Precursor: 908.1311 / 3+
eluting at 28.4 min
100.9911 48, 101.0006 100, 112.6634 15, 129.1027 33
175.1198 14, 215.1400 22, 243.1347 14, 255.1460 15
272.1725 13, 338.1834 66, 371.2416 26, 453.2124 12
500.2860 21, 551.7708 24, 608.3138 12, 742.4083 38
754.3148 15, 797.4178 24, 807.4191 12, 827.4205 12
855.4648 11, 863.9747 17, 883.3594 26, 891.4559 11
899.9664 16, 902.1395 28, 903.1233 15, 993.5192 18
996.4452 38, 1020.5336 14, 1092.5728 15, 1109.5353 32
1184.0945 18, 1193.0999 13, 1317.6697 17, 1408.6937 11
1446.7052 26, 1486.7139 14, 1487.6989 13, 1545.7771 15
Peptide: EILGEHTHANIVGNKLIEWDDYR (confidence 99%)
Modifications: none; Formula: C121H184N34O38; Mass error: +7.5 ppm; Explained intensity: 41%; Bonds covered: 12 of 22; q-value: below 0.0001; Organism: Nitratidesulfovibrio vulgaris; Measured neutral mass: 2721.371 Da; Order not fixed by the main ion series: E1-I2, G4-N10, G13-K15, W19-D20
Interpreted peaks:
| m/z | ion |
|---|---|
| 338.1834 | y2 |
| 996.4452 | y7 |
| 1109.5353 | y8 |
| 883.3594 | y6 |
| 551.7708 | b10++ |
| 215.1400 | a2 |
| 1184.0945 | y20++ |
| 863.9747 | b16++ |
| 754.3148 | y5 |
| 175.1198 | y1 |
| 243.1347 | b2 |
| 1193.0999 | b21++ |
| 827.4205 | y21+++ |
| 608.3138 | b11++ |
| 453.2124 | y3 |
| 807.4191 | b15++ |
| 855.4648 | b16-NH3++ |
| 1408.6937 | y11 |
Likely co-fragmented peptide: GFEQFVVGRPAEEVPR/2 at m/z 908.98, with y2 272.1725, y3 371.2416, y4 500.2860, y7 797.4178, b9 1020.5336, b12 1317.6697, b13 1446.7052, b14 1545.7771

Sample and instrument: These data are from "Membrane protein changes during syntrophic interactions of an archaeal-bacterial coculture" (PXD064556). Species in the dataset: Nitratidesulfovibrio vulgaris str. Hildenborough and Methanococcus maripaludis S2. Proteins were proteolysed with trypsin. Data were collected with HCD fragmentation on Orbitrap Exploris 480.